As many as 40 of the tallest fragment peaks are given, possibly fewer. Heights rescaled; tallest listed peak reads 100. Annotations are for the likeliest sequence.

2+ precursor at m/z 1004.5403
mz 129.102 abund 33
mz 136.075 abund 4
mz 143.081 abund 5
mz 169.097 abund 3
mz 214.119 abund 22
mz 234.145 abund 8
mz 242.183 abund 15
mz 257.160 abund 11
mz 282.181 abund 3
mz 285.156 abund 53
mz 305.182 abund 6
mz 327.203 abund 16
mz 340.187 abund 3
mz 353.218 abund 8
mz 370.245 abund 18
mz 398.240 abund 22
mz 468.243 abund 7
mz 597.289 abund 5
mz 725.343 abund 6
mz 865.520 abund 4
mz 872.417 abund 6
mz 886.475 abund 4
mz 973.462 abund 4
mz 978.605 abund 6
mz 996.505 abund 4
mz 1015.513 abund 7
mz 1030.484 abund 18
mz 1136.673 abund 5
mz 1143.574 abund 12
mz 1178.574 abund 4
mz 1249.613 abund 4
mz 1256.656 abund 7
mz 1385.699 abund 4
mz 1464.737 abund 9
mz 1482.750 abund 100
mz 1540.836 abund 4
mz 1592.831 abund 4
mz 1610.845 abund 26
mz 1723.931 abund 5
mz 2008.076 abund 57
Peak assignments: 129.102 [y1-H2O], 136.075 [imm Y], 143.081 [b2], 214.119 [b3], 234.145 [y2], 257.160 [a4], 285.156 [b4], 305.182 [y3], 327.203 [internal-AAAL], 340.187 [internal-PEL], 370.245 [a5], 398.240 [b5], 468.243 [y4], 597.289 [y5], 725.343 [y6], 865.520 [b9], 872.417 [y7], 973.462 [y8], 978.605 [b10], 1030.484 [y9], 1136.673 [b12], 1143.574 [y10], 1256.656 [y11], 1385.699 [y12], 1464.737 [y13-H2O], 1482.750 [y13], 1540.836 [b15], 1592.831 [y14-H2O], 1610.845 [y14], 1723.931 [y15], 2008.076 [precursor]
Leading candidate: AAAALKPELLGTFQEYASK
Certainty: high
PTMs: none
Molecular formula: C92H146N22O28
Theoretical neutral mass: 2007.0677 Da
Cleavages seen: 16 of 18

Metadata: For digestion, trypsin was used.